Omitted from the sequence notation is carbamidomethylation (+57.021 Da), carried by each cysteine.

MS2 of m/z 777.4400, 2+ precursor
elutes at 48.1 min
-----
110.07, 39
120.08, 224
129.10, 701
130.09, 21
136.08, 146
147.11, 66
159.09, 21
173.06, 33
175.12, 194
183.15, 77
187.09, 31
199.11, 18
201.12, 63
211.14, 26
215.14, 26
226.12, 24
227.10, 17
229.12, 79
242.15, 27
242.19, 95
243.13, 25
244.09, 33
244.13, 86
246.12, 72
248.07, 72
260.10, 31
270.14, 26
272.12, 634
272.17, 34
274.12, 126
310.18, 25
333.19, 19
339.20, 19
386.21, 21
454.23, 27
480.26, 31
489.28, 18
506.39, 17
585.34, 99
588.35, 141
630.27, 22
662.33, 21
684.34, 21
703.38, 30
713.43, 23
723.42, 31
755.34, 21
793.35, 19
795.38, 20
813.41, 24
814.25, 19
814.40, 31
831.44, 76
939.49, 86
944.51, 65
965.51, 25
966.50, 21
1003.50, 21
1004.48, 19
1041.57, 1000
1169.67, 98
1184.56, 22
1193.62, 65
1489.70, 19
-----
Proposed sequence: [+43.0058]-DLLKPIQDVNSLR (99%)
Modified residues: carbamylation on the N-terminus
Elemental formula: C67H116N20O22
From protein: Lysine-specific demethylase 3A (KDM3A, Q9Y4C1)
Neutral mass: 1552.865 Da
Residues the ladder does not order: D1-L2, N10-L12
Assignments: 175.12 = y1; 183.15 = internal-PI-CO; 201.12 = internal-SL; 211.14 = internal-PI; 242.15 = internal-IQ; 242.19 = internal-LK; 244.09 = internal-QD; 244.13 = a2; 272.12 = b2; 339.20 = internal-PIQ; 454.23 = internal-PIQD; 489.28 = y4; 585.34 = y10^2; 588.35 = y5; 703.38 = y6; 813.41 = y7-H2O; 814.40 = y7-NH3; 831.44 = y7; 944.51 = y8; 1041.57 = y9; 1169.67 = y10

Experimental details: The sample derives from Homo sapiens. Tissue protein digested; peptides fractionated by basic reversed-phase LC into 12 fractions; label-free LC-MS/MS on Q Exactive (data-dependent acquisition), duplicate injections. Recorded for this sample: material: lung tissue; clinical group: lung squamous cell carcinoma tumor; method: label-free LC-MS/MS, Q Exactive, basic reversed-phase fractionation; fraction: bRPLC fraction 01. Cleaved with trypsin. For these spectra the fragmentation method was HCD.